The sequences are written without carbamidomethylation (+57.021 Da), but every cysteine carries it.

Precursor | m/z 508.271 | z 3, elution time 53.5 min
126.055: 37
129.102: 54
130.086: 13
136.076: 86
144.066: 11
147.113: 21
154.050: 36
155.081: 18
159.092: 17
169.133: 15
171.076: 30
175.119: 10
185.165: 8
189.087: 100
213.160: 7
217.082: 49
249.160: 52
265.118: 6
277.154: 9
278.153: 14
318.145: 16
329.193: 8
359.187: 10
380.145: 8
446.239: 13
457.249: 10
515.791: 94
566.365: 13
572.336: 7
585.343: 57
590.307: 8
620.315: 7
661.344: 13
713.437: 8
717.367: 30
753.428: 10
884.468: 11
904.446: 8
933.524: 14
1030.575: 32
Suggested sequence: SEYLPGYKPPLMK (0.99)
Modifications: none | Chemical formula: C72H111N15O19S | Theoretical neutral mass: 1521.7901 Da | Intensity explained: 68% | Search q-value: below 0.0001 | Protein: Immunity MXAN-0049 protein domain-containing protein (MXAN_2099, Q1DAJ6) | Position in protein: 87-99
What each peak is: [(129.10, "y1-H2O"), (130.09, "y1-NH3"), (136.08, "immonium Y"), (147.11, "y1"), (155.08, "int PG"), (189.09, "a2"), (217.08, "b2"), (249.16, "int YL-CO"), (277.15, "int YL"), (278.15, "y2"), (318.15, "int PGY"), (380.15, "b3"), (446.24, "int PGYK"), (515.79, "y9 2+"), (572.34, "y10 2+"), (585.34, "y5"), (713.44, "y6"), (933.52, "y8"), (1030.58, "y9")]

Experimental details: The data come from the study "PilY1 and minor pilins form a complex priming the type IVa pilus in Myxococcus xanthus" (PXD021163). Sampled organism(s): Myxococcus xanthus DK 1622. Conditions of this sample: strain: DK1622 derivative. The proteins underwent trypsin digestion. Instrument for these spectra: Q Exactive.